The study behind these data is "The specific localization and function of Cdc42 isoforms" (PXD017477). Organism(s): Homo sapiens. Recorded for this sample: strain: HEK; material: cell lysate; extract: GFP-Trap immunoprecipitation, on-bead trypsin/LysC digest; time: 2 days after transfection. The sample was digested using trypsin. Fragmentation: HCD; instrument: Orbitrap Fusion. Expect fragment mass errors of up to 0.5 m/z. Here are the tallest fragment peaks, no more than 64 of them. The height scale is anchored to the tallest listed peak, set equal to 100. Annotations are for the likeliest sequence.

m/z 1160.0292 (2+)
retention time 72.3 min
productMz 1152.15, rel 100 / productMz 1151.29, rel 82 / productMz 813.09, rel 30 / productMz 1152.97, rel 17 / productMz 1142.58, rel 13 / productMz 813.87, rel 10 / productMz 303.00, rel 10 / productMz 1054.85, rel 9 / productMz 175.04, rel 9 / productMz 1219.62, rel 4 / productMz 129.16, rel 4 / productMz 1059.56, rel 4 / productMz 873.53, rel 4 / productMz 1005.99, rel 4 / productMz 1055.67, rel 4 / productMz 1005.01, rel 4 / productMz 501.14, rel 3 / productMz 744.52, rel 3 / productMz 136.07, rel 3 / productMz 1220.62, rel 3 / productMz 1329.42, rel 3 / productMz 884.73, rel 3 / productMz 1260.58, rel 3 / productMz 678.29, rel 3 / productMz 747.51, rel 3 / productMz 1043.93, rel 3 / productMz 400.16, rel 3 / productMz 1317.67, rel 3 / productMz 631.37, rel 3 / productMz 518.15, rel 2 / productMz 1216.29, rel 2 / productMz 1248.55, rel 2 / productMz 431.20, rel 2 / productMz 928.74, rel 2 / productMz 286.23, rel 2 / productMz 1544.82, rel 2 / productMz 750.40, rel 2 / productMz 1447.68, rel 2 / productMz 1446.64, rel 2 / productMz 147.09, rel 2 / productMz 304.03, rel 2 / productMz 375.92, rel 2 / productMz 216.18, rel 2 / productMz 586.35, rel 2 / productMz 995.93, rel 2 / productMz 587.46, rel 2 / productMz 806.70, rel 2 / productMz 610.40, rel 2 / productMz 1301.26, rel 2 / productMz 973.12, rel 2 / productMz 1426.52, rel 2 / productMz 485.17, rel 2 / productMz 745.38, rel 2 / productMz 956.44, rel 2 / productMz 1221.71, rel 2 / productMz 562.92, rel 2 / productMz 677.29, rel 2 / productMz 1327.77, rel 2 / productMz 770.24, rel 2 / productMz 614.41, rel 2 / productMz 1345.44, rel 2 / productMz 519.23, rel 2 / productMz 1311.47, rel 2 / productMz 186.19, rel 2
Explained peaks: 175.04 -> y1 +R | 431.20 -> y4 +GAQ | 631.37 -> y6 +LS | 744.52 -> y7 +I | 873.53 -> y8 +E | 1059.56 -> y10 +GE | 747.51 -> y13²⁺ +FMR | 813.09 -> y14²⁺ +M | 216.18 -> b2 +QS | 1260.58 -> b10 | 1317.67 -> b11 +G | 1446.64 -> b12 +E | 286.23 -> y2-NH3 | 400.16 -> b4-NH3 | 677.29 -> b6-H2O | 678.29 -> b6-NH3 | 1151.29 -> precursor-H2O²⁺ | 136.07 -> imm(Y) | 745.38 -> y7 M+1 | 1447.68 -> b12 M+1
What it could be:
  QSNSYDMFMRGEEILSGAQR (confidence 0.99)
Modifications: none | Calculated monoisotopic mass: 2318.0420 Da | Precursor mass error: +0.8 ppm | Backbone bonds with an ion: 10 of 19 | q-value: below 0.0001 | Protein match: Aspartate--tRNA ligase, cytoplasmic (DARS1, P14868) | Measured neutral mass: 2318.044 Da | Stretches of unproven order: Q1-S2, N3-D6, F8-R10, L15-S16, G17-Q19